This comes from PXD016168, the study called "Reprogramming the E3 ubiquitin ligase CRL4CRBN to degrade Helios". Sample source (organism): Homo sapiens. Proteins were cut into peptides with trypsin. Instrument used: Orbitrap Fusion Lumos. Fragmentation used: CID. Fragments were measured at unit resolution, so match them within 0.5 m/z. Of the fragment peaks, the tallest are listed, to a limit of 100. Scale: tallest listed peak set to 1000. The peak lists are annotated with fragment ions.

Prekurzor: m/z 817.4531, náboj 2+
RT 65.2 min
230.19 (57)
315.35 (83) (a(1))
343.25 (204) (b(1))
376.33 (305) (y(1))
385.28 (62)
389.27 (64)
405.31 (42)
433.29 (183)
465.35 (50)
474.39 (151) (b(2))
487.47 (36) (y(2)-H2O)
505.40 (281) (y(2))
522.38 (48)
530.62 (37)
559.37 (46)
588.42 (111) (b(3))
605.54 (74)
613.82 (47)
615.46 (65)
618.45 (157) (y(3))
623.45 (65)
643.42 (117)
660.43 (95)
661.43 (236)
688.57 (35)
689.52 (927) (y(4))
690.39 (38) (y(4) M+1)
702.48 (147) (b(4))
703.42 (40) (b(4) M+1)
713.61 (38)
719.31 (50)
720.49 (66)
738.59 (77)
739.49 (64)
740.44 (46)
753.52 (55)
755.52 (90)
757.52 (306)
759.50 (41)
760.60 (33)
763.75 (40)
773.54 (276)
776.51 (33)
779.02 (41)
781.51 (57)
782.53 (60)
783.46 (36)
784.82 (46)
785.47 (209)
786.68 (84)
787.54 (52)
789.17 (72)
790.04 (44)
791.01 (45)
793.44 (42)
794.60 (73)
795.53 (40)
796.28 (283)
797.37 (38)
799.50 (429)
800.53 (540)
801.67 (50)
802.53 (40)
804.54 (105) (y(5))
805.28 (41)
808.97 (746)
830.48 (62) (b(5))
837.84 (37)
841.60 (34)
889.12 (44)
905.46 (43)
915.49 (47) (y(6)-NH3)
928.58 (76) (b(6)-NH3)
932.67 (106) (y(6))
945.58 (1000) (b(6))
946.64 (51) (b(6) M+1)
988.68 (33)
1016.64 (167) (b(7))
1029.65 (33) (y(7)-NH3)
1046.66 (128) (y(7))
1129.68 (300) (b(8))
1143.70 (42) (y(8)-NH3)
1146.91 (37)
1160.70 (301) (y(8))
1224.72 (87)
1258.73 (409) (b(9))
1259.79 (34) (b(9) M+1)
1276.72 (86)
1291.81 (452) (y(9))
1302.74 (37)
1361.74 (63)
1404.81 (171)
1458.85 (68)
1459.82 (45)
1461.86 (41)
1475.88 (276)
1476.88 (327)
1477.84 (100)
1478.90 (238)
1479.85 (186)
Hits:
1) (tmt)-IMNNQDAIEK(tmt) (confidence 99%)
Mods: a TMT 6/10/11-plex tag on the N-terminus and a TMT 6/10/11-plex tag on K10
Calculated mass: 1632.8911 Da
Bonds covered: 9 of 9
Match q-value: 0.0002
From protein: F-box only protein 11 (FBXO11, Q86XK2)
Observed mass: 1632.892 Da